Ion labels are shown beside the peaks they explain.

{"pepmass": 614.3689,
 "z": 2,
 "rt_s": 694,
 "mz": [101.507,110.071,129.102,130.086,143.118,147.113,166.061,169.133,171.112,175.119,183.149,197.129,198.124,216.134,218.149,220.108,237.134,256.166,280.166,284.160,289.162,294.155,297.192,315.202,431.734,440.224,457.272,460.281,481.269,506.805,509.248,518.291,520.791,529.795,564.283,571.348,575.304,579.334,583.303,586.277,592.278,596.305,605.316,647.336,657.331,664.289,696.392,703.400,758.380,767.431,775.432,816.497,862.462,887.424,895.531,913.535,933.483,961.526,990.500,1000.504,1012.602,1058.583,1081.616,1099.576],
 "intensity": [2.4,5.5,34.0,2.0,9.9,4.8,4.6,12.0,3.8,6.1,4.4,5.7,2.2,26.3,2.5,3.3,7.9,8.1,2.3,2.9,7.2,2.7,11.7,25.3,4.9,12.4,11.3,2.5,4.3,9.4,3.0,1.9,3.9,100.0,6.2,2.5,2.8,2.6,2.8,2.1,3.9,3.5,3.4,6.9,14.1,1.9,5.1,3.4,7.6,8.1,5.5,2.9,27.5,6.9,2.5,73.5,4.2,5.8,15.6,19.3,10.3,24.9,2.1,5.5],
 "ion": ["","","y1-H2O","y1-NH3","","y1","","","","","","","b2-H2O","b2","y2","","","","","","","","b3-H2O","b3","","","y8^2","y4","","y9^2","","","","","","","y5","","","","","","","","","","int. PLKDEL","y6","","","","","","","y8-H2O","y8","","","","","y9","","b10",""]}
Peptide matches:
1) SKVPLKDELAK (confidence 99%)
Mods: none
Explained intensity: 37%
Cleavages seen: 7 of 10
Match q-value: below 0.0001
Source protein: Carboxyl-terminal protease (Amuc_1631, B2UM07)
Looks chimeric with: AVPVSKETIER, 2+, precursor 614.84. Ions: 171.112 = b2, 175.119 = y1, 518.291 = y4, 647.336 = y5, 775.432 = y6, 862.462 = y7, 961.526 = y8, 1058.583 = y9

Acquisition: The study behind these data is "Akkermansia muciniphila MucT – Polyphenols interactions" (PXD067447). Source organism: Akkermansia muciniphila ATCC BAA-835. Proteolysis was carried out with trypsin. MS instrument: Orbitrap Exploris 480 | fragmentation: HCD.